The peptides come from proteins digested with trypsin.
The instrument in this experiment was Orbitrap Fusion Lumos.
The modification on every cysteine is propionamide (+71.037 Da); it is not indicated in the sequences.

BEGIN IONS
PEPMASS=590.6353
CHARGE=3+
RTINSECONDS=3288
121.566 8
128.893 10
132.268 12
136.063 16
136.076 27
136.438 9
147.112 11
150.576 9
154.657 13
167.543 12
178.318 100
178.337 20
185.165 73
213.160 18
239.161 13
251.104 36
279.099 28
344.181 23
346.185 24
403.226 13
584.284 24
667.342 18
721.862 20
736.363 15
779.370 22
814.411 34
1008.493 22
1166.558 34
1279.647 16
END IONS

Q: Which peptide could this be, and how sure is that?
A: LVDYLSAGHFSIYER
Conf.: 99%

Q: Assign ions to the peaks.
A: y5 = 667.342, y6 = 814.411, y8 = 1008.493, y10 = 1166.558, y11 = 1279.647, y12^2+ = 721.862, y13^2+ = 779.370, b2 = 213.160, a2 = 185.165, int. DY-28 = 251.104, int. DY = 279.099, imm Y = 136.076